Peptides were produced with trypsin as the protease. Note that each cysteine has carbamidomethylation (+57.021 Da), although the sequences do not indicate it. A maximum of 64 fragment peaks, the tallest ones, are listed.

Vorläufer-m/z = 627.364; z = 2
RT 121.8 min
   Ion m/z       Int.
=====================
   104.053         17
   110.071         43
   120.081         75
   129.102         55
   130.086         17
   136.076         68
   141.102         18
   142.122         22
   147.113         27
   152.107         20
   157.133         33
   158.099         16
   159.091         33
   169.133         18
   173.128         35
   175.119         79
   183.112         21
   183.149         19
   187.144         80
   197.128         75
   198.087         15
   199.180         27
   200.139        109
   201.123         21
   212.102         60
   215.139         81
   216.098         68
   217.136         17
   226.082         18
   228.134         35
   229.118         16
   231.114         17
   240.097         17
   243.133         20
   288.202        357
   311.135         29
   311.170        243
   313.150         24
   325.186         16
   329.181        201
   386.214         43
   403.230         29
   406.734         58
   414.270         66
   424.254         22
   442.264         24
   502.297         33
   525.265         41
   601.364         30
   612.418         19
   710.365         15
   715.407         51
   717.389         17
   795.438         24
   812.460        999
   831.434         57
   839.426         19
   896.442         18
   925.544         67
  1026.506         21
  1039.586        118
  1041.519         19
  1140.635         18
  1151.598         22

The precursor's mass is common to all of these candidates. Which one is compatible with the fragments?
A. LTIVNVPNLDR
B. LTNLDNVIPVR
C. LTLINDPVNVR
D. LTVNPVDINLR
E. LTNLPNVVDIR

LTNLPNVVDIR, choice E.

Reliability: firm
What each peak is:
- 175.119: y1
- 288.202: y2
- 403.230: y3
- 502.297: y4
- 601.364: y5
- 715.407: y6
- 812.460: y7
- 406.734: y7 2+
- 925.544: y8
- 1039.586: y9
- 1140.635: y10
- 215.139: b2
- 329.181: b3
- 442.264: b4
- 795.438: y7-NH3
- 197.128: b2-H2O
- 311.170: b3-H2O
- 424.254: b4-H2O
- 187.144: a2
- 414.270: a4
- 198.087: int. TN-H2O
- 200.139: int. NL-CO
- 201.123: int. DI-CO
- 212.102: int. PN
- 216.098: int. TN
- 228.134: int. NL
- 229.118: int. DI
- 325.186: int. NLP
- 525.265: int. PNVVD